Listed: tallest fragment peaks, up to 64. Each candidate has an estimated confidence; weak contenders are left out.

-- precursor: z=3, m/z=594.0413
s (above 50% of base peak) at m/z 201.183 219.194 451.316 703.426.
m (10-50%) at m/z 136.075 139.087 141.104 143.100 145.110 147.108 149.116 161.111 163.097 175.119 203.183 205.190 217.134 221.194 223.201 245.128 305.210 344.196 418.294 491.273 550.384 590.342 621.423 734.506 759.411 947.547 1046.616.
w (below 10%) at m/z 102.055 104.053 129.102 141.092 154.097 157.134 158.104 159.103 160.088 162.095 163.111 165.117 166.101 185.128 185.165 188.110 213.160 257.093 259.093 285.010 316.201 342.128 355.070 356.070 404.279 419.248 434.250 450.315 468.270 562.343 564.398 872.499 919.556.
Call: [+304.2054]-EGVLPFVLAVK[+304.2054]
Probability: 99%
Calculated mass: 1779.1120 Da | Precursor error: -5.6 ppm | Measured neutral mass: 1779.102 Da | Order not fixed by the main ion series: P5-F6
Peaks accounted for: 451.316 [y_1], 703.426 [b_4], 550.384 [y_2], 590.342 [b_3], 947.547 [b_6], 621.423 [y_3], 305.210 [whole tag], 1046.616 [b_7], 734.506 [y_4], 491.273 [b_2], 344.196 [PFV internal], 434.250 [b_1], 102.055 [imm. E], 562.343 [a_3], 919.556 [a_6]

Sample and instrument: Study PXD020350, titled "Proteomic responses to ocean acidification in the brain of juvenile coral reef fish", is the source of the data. The sample derives from Acanthochromis polyacanthus. Sample details: material: whole brain; time: juvenile, 5 weeks old; extract: protein, tryptic peptides, SCX fractionated; mixed channels: control and elevated CO2 (short-term, long-term, inter-generational) for sensitive and tolerant parental phenotypes. Enzymatic digestion was performed using trypsin. The spectra were recorded on Q Exactive HF.